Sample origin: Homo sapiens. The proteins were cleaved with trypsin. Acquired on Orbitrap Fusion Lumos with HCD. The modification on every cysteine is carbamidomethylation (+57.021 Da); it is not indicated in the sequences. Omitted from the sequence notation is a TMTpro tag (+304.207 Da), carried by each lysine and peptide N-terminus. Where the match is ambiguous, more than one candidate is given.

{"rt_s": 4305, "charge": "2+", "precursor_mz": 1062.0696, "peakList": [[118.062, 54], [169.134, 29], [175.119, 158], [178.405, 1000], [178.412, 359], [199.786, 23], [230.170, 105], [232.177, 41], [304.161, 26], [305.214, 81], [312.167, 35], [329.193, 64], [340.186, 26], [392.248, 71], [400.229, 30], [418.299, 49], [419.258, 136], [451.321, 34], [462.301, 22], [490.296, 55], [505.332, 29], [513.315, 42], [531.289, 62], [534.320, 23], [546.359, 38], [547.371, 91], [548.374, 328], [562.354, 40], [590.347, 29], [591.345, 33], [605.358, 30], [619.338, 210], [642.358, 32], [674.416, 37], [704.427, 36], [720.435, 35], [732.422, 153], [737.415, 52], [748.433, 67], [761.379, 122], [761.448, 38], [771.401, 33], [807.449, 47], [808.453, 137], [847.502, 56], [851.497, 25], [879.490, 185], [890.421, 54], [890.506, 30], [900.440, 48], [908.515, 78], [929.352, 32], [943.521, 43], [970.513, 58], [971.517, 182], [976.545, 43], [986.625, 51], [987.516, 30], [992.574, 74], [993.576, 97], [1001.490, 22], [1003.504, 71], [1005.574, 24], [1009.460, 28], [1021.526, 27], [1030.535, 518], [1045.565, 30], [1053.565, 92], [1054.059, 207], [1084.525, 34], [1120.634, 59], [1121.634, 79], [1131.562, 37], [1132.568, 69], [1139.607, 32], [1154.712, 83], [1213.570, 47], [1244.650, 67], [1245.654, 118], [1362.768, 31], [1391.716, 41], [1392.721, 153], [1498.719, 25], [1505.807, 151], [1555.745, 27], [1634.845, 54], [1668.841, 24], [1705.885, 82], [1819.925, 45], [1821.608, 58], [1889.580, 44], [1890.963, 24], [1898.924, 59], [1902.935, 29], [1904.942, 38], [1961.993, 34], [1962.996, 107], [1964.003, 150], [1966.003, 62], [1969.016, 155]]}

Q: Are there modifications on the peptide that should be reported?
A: No, none to report.

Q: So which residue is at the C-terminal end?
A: Arginine [R].

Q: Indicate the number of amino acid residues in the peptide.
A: A total of 15 residues.

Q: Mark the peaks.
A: 175.119 = y1, 304.161 = y2, 531.289 = y4, 761.379 = y6, 890.421 = y7, 1003.504 = y8, 1131.562 = y9, 1244.650 = y10, 1391.716 = y11, 419.258 = b1, 490.296 = b2, 619.338 = b3, 732.422 = b4, 879.490 = b5, 992.574 = b6, 1120.634 = b7, 1362.768 = b9, 462.301 = a2, 591.345 = a3, 704.427 = a4, 851.497 = a5, 1053.565 = p-NH3^2, 305.214 = cleaved tag, 1054.059 = p-NH3^2 isotope, 1121.634 = b7 isotope

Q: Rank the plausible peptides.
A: NAELFLQLETEQVER
Chance of being right: 99%
Other contenders: -

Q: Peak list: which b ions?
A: b1, b2, b3, b4, b5, b6, b7 and b9.